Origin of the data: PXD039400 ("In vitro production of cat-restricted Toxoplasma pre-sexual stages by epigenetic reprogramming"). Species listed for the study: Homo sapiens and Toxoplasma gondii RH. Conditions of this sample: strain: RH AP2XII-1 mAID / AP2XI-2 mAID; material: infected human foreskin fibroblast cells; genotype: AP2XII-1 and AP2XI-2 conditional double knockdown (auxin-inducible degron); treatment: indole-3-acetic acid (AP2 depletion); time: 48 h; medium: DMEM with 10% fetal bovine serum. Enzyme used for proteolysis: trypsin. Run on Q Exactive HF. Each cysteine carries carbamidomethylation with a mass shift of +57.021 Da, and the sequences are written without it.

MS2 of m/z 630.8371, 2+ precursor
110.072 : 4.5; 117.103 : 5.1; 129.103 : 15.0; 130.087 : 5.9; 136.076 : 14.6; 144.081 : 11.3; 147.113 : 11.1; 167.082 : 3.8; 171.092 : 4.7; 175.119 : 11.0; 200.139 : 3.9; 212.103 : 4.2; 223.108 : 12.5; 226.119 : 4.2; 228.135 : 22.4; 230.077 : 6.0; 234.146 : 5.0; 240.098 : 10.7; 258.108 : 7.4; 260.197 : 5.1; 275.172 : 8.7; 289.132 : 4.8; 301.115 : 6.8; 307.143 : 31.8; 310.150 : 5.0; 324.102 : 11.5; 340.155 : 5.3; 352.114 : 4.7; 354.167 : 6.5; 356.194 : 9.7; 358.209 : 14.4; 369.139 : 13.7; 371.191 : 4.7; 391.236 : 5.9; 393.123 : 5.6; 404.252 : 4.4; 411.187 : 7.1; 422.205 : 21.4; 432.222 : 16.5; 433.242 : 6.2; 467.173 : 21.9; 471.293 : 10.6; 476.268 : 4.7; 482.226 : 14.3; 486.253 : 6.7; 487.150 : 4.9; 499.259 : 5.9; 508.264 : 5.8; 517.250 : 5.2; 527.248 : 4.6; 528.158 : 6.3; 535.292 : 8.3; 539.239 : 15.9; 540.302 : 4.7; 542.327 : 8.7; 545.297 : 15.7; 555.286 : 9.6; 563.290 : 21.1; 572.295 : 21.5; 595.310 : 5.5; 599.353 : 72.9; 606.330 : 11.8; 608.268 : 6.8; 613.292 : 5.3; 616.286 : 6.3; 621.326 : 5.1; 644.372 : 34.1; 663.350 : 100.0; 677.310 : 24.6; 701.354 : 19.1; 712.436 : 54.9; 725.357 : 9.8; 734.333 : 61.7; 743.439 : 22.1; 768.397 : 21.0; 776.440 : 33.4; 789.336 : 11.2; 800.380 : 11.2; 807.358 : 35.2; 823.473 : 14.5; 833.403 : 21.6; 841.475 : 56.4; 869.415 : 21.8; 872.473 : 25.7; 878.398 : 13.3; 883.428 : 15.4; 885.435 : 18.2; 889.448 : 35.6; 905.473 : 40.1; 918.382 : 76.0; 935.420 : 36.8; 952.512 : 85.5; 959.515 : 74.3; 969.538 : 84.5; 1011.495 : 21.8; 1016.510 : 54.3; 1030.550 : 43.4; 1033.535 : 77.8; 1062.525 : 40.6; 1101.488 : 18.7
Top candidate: VQQELGALM(ox)GAK
Estimated probability: 99%
Modified residues: oxidation on M9
Chemical formula: C53H93N15O18S
Calculated mass: 1259.6544 Da
Precursor mass error: +4.2 ppm
Explained intensity: 38%
Backbone bonds with an ion: 9 of 11
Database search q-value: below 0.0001
From protein: DnaK family protein (BN1205_067845, V4ZFG5)
Neutral mass: 1259.660 Da
Order not fixed by the main ion series: V1-Q2, G10-A11
Peak labels: y7 663.350, y10-64 969.538, y10 1033.535, y7-64 599.353, y9-64 841.475, y8-64 712.436, y10-17 1016.510, y9 905.473, y8 776.440, b2 228.135, y11-18^2 572.295, y4 422.205, y1-18 129.103, y4-64 358.209, y6 606.330, y1 147.113, y5-64 471.293, b3 356.194, y3 275.172, y6-64 542.327, y5 535.292, y1-17 130.087, y10-18^2 508.264, internal QEL 371.191, a2 200.139